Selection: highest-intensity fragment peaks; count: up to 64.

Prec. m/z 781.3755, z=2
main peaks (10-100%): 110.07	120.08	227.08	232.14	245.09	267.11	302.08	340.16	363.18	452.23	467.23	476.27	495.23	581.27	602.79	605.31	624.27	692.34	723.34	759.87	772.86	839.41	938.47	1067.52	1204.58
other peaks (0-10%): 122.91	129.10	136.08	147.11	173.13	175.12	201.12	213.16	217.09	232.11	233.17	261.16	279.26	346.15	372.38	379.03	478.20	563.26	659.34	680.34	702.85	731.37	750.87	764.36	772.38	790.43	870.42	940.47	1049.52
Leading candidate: [Carbamyl]-GGSLHEVFSELMGR (very likely, 90%)
Modified residues: carbamylation on the N-terminus
Chemical formula: C66H104N20O22S
Calculated mass: 1560.7355 Da
Matched intensity: 77%
Cleavages seen: 13 of 13
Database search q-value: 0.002
Order taken from the database: none
Annotated peaks:
y1: 175.12
y2: 232.14
y3: 363.18
y4: 476.27
y5: 605.31
y6: 692.34
y7: 839.41
y8: 938.47
y9: 1067.52
y10: 1204.58
y10^2+: 602.79
y11^2+: 659.34
y12^2+: 702.85
y13^2+: 731.37
b3: 245.09
b5: 495.23
b6: 624.27
b7: 723.34
b8: 870.42
y3-NH3: 346.15
y9-H2O: 1049.52
b3-H2O: 227.08
b4-H2O: 340.16
a3: 217.09
a5: 467.23
p-H2O^2+: 772.38
p-NH3^2+: 772.86
SL-CO internal: 173.13
SL internal: 201.12
HE internal: 267.11
imm H: 110.07
imm F: 120.08

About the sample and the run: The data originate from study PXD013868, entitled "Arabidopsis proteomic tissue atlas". organism=Arabidopsis thaliana. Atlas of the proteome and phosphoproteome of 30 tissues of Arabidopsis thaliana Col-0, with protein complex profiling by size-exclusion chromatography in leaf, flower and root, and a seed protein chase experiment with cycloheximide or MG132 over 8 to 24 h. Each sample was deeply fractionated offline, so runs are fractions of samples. Sample details: strain: Columbia-0; genotype: wild type. The digesting enzyme was trypsin. Mass spectrometer: Q Exactive HF. Fragmentation method: HCD.